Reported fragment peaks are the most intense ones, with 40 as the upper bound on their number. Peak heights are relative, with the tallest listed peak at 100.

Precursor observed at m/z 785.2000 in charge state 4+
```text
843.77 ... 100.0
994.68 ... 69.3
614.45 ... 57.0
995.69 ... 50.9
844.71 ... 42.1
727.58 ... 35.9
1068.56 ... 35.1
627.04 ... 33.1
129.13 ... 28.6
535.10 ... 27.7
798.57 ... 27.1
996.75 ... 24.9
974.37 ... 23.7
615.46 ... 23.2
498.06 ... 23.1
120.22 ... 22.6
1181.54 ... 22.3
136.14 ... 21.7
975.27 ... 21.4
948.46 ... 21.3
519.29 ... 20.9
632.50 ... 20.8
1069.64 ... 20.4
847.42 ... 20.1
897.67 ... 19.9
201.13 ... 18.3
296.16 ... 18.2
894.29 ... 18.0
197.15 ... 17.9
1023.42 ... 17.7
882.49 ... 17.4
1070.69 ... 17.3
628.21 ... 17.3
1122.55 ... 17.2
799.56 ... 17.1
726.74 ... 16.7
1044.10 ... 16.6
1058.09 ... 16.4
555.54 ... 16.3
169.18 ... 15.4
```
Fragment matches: 614.45: y6; 727.58: y7 +L; 798.57: y8 +A; 897.67: y9 +V; 994.68: y10 +P; 498.06: y10^2; 843.77: y17^2; 894.29: y18^2 +T; 882.49: b8; 1068.56: b10 +GE; 535.10: b10^2; 627.04: b12^2 +IA; 615.46: y6+i; 799.56: y8+i; 995.69: y10+i; 1069.64: b10+i
Call: MLVARDPVGEIAVTPPTPVSLPVALPAVATR - strong, 90%
Formula: C142H241N37O40S
Calculated monoisotopic mass: 3136.7682 Da
Bond coverage: 10 of 30
Taxon: Mus musculus
Residues whose order the peaks leave open: M1-V8, G9-E10, I11-A12, P15-L21, P26-R31

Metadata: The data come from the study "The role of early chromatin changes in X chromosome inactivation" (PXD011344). organism=Mus musculus. Recorded for this sample: strain: TX1072 female embryonic stem cell line or derived clone; material: embryonic stem cell nuclear extract; extract: anti-FLAG immunoprecipitation, on-bead digest. Cleavage enzyme: trypsin. The fragmentation method was HCD, and the measurements were made on Orbitrap Fusion. Fragment m/z values are accurate only to about 0.5.